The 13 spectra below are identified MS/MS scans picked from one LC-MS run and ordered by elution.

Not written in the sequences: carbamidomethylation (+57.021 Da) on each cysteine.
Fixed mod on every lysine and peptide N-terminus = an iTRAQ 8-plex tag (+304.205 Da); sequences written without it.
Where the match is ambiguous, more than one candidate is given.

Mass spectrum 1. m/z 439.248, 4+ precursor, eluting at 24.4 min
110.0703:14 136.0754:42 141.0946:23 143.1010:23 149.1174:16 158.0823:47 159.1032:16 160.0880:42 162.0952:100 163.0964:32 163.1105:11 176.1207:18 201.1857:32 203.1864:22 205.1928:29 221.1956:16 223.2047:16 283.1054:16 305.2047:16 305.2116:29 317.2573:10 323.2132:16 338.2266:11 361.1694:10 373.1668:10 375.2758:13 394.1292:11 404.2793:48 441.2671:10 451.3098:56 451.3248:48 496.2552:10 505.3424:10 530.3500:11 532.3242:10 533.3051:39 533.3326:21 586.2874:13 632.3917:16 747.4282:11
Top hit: VEVEEDGQLK
Estimated probability: 0.90
Source protein: J domain-containing protein (DNAJB2, A0ABI8A3M4); Protein's organism: Felis catus
Fragment assignments: 404.2793 -> b1 | 451.3248 -> y1 | 305.2116 -> intact tag | 533.3326 -> b2 | 632.3917 -> b3 | 338.2266 -> y3-NH3++

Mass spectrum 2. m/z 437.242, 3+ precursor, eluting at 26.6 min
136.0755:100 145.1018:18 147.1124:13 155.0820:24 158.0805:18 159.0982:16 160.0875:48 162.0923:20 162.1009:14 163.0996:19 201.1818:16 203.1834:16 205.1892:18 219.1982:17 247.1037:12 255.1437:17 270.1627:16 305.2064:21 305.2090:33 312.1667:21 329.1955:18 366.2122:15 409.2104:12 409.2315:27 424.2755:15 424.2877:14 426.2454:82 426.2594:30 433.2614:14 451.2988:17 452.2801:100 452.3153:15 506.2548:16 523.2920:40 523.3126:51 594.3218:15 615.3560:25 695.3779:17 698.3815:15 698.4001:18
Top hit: FYTAPPGPR
Estimated probability: 0.99
Source protein: DNA-(apurinic or apyrimidinic site) lyase (NEIL1, A0ABI7ZYI4); Protein's organism: Felis catus
Fragment assignments: 452.2801 -> b1 | 136.0755 -> imm(Y) | 426.2454 -> y4 | 523.2920 -> y5 | 615.3560 -> b2 | 155.0820 -> internal-PG | 312.1667 -> y3-NH3 | 329.1955 -> y3 | 255.1437 -> y2-NH3 | 695.3779 -> y7 | 698.3815 -> b3-H2O | 424.2877 -> a1

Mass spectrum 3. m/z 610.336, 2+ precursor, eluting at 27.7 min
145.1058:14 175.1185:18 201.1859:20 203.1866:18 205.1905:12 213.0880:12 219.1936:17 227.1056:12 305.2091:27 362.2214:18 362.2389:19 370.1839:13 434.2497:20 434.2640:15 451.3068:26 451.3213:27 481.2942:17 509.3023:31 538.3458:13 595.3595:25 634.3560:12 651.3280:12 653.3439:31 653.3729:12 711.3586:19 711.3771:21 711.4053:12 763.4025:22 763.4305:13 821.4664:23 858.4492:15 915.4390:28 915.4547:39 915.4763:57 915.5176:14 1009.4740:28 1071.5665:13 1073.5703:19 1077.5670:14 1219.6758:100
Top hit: GFPLGGPDR
Estimated probability: 0.90
Source protein: RNA binding motif protein 15 (RBM15, A0ABI7ZF13); Protein's organism: Felis catus
Fragment assignments: 1219.6758 -> parent | 509.3023 -> b2 | 711.3771 -> y7 | 362.2389 -> b1 | 175.1185 -> y1 | 858.4492 -> y8

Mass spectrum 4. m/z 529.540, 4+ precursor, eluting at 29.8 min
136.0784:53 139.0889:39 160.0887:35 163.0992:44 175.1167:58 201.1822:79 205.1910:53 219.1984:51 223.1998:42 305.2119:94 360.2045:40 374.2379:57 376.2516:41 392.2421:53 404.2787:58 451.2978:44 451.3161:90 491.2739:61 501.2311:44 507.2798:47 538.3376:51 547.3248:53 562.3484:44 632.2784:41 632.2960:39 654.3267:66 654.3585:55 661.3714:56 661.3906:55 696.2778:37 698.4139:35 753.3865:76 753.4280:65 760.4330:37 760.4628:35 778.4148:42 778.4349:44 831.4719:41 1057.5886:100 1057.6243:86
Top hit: ADIGVAM(+15.99)GIAGSDVSK
Estimated probability: 0.90
Fragment assignments: 305.2119 -> intact tag | 451.3161 -> y1 | 491.2739 -> b2 | 661.3906 -> b4 | 376.2516 -> b1 | 831.4719 -> b6 | 760.4628 -> b5

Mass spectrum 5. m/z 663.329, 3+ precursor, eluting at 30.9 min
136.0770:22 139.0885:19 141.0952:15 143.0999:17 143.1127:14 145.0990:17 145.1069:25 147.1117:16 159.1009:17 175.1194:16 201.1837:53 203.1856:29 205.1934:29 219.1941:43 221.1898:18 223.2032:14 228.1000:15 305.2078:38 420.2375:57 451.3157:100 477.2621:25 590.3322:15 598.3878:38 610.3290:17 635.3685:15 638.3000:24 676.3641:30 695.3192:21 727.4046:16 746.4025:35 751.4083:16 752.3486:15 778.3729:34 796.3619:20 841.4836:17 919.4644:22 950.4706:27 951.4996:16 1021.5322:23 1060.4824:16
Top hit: DMSGTM(+15.99)GFNEFK
Estimated probability: 0.90
Source protein: EF-hand domain-containing protein (SRI, A0ABI7WBZ3); Protein's organism: Felis catus
Fragment assignments: 451.3157 -> y1 | 420.2375 -> b1 | 598.3878 -> y2 | 778.3729 -> b5-H2O | 638.3000 -> b3 | 610.3290 -> a3 | 841.4836 -> y4

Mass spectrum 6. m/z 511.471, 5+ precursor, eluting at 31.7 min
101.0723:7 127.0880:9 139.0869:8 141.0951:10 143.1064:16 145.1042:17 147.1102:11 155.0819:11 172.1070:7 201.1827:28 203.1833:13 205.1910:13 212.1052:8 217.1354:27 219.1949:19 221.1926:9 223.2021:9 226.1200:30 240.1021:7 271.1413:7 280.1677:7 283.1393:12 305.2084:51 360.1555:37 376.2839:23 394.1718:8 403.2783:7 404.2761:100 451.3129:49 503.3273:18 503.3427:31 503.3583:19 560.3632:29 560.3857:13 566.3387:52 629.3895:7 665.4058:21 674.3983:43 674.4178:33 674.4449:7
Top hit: VVGNPFDSQTEQGPQVDK
Estimated probability: 0.90
Source protein: Aldehyde dehydrogenase domain-containing protein (ALDH2, A0ABI8ADG5); Protein's organism: Felis catus
Fragment assignments: 404.2761 -> b1 | 566.3387 -> y2 | 305.2084 -> intact tag | 451.3129 -> y1 | 503.3427 -> b2 | 560.3632 -> b3 | 376.2839 -> a1 | 665.4058 -> y3 | 283.1393 -> internal-QGP

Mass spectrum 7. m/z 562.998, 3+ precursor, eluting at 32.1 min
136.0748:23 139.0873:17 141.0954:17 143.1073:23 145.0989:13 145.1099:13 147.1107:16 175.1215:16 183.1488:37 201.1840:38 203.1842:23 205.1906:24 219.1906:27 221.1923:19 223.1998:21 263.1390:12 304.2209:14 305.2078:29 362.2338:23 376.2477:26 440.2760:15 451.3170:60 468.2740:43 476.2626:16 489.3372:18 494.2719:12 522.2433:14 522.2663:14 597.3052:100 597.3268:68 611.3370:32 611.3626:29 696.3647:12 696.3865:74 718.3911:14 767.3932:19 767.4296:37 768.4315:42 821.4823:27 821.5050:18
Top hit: YEVAVPLCK
Estimated probability: 0.90
Fragment assignments: 696.3865 -> b3 | 451.3170 -> y1 | 468.2740 -> b1 | 767.4296 -> b4 | 821.4823 -> y4 | 136.0748 -> imm(Y) | 440.2760 -> a1

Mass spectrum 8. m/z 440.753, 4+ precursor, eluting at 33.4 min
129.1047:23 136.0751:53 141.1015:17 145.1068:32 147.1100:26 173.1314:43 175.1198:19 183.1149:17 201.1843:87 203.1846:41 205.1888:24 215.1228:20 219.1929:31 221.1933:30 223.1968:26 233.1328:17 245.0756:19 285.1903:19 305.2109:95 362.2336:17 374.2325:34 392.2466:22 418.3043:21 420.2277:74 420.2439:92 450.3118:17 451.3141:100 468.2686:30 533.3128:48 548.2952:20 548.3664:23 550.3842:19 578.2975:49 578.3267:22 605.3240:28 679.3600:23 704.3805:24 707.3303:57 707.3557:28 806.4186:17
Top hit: SADEVLFSGVK
Estimated probability: 0.99
Source protein: Sorting nexin 5 (SNX5, A0ABI7VXB1); Protein's organism: Felis catus
Fragment assignments: 451.3141 -> y1 | 305.2109 -> intact tag | 578.2975 -> b3 | 707.3557 -> b4 | 392.2466 -> b1 | 550.3842 -> y2 | 806.4186 -> b5

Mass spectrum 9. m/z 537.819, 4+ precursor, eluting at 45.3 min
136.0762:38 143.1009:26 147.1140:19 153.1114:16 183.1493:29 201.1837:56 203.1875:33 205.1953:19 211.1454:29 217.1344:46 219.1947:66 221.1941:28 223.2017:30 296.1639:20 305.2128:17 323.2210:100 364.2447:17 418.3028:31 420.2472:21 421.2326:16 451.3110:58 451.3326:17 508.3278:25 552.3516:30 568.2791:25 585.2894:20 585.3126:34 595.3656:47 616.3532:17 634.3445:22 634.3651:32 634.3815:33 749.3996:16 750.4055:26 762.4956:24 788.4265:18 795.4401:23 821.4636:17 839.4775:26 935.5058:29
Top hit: ISEILGPGTVDPLTK
Estimated probability: 0.90
Source protein: Serpin domain-containing protein (SERPINB8, A0ABI7X6X0); Protein's organism: Felis catus
Fragment assignments: 451.3110 -> y1 | 634.3651 -> b3 | 418.3028 -> b1 | 552.3516 -> y2 | 762.4956 -> y4 | 616.3532 -> y9++

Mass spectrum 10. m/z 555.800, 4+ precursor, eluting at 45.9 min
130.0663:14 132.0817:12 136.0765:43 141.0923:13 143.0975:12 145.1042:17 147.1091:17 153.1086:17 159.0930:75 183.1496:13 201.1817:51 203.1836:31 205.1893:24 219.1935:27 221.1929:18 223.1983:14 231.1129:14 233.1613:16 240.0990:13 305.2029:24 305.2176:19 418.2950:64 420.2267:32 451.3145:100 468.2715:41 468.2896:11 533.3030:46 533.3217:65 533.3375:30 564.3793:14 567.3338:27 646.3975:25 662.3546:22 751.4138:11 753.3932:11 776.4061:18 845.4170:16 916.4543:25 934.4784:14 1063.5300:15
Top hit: LDENSAFLQFNWK
Estimated probability: 0.99
Source protein: Spectrin alpha, non-erythrocytic 1 (SPTAN1, A0ABI8AFI9); Protein's organism: Felis catus
Fragment assignments: 451.3145 -> y1 | 159.0930 -> imm(W) | 533.3217 -> b2 | 418.2950 -> b1 | 916.4543 -> b6-H2O | 662.3546 -> b3 | 776.4061 -> b4 | 845.4170 -> b5-H2O | 1063.5300 -> b7-H2O | 934.4784 -> b6

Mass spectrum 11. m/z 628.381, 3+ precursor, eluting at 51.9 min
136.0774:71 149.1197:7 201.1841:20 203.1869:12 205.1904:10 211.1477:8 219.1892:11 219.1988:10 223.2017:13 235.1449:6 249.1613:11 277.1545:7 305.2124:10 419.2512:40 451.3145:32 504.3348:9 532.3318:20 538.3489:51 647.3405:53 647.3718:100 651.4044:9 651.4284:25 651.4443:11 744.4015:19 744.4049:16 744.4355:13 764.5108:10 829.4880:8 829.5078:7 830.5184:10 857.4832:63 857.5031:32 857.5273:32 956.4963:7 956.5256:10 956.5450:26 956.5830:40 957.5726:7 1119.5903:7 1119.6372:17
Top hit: NLDPLVYLLSK
Estimated probability: 0.99
Source protein: Gamma-tubulin complex component (TUBGCP2, A0ABI7X071); Protein's organism: Felis catus
Fragment assignments: 647.3718 -> b3 | 136.0774 -> imm(Y) | 538.3489 -> y2 | 956.5830 -> b6 | 419.2512 -> b1 | 451.3145 -> y1 | 857.5031 -> b5 | 651.4284 -> y3 | 532.3318 -> b2 | 1119.6372 -> b7 | 744.4049 -> b4 | 305.2124 -> intact tag | 764.5108 -> y4 | 504.3348 -> a2 | 277.1545 -> internal-YL

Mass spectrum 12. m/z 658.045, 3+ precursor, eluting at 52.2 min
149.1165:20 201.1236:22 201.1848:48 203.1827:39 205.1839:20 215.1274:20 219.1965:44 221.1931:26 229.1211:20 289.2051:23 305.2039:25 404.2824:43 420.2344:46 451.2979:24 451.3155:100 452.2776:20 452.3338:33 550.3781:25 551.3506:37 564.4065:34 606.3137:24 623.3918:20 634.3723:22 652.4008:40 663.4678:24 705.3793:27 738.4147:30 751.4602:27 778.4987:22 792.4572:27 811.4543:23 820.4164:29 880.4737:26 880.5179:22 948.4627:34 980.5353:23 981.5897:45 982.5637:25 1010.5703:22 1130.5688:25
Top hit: DWVDQISFLLK
Estimated probability: 0.99
Source protein: PH domain-containing protein (SKAP1, A0ABI8AG02); Protein's organism: Felis catus
Fragment assignments: 451.3155 -> y1 | 420.2344 -> b1 | 948.4627 -> b5 | 564.4065 -> y2 | 820.4164 -> b4 | 705.3793 -> b3 | 1130.5688 -> b7-H2O | 606.3137 -> b2 | 634.3723 -> y8++

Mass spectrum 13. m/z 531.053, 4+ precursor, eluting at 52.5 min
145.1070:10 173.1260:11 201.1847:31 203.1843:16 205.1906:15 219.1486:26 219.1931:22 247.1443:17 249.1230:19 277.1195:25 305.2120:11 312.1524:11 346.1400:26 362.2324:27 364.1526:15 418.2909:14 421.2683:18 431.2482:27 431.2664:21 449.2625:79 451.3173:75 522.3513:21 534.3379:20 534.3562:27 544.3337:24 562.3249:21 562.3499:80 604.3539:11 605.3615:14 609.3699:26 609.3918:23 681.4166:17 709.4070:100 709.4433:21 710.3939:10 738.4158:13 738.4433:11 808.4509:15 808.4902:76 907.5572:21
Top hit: GSIFVVFESIESAK
Estimated probability: 0.99
Source protein: Small RNA binding exonuclease protection factor La (SSB, A0ABI7ZJN1); Protein's organism: Felis catus
Fragment assignments: 709.4070 -> b4 | 562.3499 -> b3 | 449.2625 -> b2 | 808.4902 -> b5 | 451.3173 -> y1 | 431.2482 -> b2-H2O | 362.2324 -> b1 | 534.3562 -> a3 | 346.1400 -> internal-FES-H2O | 219.1486 -> internal-FV-CO | 277.1195 -> internal-FE | 544.3337 -> b3-H2O | 609.3918 -> y3 | 522.3513 -> y2 | 907.5572 -> b6 | 249.1230 -> internal-FE-CO | 421.2683 -> a2 | 247.1443 -> internal-FV | 364.1526 -> internal-FES | 305.2120 -> intact tag | 738.4433 -> y4

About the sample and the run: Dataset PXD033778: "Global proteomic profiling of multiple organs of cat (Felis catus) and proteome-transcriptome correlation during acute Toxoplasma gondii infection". The biological material was derived from Felis catus. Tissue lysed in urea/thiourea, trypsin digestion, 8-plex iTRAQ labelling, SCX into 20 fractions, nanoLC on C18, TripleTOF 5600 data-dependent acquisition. Experimental condition: time: 7 days post-infection. The protein sample was treated with trypsin for digestion. MS used: TripleTOF 5600.